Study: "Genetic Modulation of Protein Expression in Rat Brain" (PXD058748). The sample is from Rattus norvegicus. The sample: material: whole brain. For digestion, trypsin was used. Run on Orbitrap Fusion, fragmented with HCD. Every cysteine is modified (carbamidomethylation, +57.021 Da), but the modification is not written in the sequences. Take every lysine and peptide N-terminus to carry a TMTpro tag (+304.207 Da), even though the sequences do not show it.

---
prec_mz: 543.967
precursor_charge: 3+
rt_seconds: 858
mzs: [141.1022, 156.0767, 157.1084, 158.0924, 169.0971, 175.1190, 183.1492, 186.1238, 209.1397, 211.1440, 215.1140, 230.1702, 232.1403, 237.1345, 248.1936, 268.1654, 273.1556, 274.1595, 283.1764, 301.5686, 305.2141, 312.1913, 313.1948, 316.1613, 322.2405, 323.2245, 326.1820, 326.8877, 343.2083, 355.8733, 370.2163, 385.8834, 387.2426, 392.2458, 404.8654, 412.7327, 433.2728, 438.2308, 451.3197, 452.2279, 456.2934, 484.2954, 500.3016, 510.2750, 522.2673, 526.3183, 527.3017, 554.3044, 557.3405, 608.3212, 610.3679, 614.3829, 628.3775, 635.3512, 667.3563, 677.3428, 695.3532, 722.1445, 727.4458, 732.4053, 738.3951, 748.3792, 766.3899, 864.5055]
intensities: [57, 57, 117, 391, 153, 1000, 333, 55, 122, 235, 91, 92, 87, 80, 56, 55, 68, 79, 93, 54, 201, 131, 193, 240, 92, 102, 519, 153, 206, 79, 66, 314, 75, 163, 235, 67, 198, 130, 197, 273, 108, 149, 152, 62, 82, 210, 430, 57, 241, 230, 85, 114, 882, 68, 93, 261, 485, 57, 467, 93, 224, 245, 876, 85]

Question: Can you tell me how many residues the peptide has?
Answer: It contains 13 residues.

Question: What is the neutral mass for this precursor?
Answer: Subtract 1.00728 from the m/z and multiply the result by 3: 1628.879 Da.

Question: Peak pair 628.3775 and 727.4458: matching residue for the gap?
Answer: That is a gap of 99.0683, so it matches valine (V) (residue mass 99.0684).

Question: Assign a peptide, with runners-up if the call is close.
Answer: SSESAHVATLPAR [0.99]

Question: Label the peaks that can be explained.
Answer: int. PA-CO (141.1022), y1-H2O (157.1084), y1-NH3 (158.0924), int. PA (169.0971), y1 (175.1190), int. LP-CO (183.1492), int. HV-CO (209.1397), int. LP (211.1440), int. HV (237.1345), cleaved tag (305.2141), int. TLP (312.1913), y3-NH3 (326.1820), y3 (343.2083), b1 (392.2458), b6++ (452.2279), y4 (456.2934), y5 (557.3405), b3 (608.3212), y6-H2O (610.3679), y6 (628.3775), a4 (667.3563), b4-H2O (677.3428), b4 (695.3532), y7 (727.4458), a5 (738.3951), b5-H2O (748.3792), b5 (766.3899), y8 (864.5055)

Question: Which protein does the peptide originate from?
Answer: Spectrin beta chain, non-erythrocytic 2 (Sptbn2, Q9QWN8), residues 2199 to 2211.

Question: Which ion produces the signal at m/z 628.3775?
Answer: m/z 628.3775 = y6; the last 6 residues (ATLPAR), charge 1+.

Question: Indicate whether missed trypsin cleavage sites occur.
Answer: Missed cleavages: none.

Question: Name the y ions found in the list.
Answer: y1, y3, y4, y5, y6, y7 and y8.